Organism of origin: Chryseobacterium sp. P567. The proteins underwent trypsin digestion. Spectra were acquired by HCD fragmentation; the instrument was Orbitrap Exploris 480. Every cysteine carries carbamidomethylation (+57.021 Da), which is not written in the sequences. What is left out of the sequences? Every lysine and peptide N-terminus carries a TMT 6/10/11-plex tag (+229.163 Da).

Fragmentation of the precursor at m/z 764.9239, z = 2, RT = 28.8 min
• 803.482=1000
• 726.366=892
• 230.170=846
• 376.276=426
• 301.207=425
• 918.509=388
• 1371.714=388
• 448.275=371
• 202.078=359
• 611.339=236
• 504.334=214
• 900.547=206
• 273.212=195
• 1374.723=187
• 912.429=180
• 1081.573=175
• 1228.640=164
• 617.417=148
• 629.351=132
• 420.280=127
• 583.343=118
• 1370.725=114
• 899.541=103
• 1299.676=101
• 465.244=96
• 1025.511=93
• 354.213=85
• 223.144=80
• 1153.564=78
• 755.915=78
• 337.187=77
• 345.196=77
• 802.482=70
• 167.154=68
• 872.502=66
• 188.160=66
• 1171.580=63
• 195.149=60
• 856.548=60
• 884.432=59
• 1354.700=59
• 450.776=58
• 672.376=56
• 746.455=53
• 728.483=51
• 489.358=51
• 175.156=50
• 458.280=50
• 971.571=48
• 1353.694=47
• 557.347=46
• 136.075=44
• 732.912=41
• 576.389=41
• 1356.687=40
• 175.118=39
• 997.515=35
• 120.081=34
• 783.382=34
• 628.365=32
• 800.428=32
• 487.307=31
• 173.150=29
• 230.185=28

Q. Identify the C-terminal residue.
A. Residue: lysine (K).

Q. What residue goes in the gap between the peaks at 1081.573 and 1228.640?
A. The peaks are 147.067 apart, matching phenylalanine (F) with residue mass 147.068.

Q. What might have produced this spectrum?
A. AFYDGEIQK
Chance of being right: 99%

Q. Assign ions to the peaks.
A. y5 (803.482), b4 (726.366), tag ion (230.170), y1 (376.276), b1 (301.207), y6 (918.509), b2 (448.275), b3 (611.339), y2 (504.334), a1 (273.212), b6 (912.429), y7 (1081.573), y8 (1228.640), y3 (617.417), a2 (420.280), a3 (583.343), b7 (1025.511), b8 (1153.564), prec-H2O 2+ (755.915), a6 (884.432), y4 (746.455), Y immonium (136.075), a7 (997.515), F immonium (120.081), b5 (783.382), y2-NH3 (487.307)
Apparently also in the isolation window: DIVDGAPAAIK, 2+, precursor 764.46. Ions: b2 (458.280), y2 (489.358), b3 (557.347), b4 (672.376), y5 (728.483), y7 (856.548), y8 (971.571)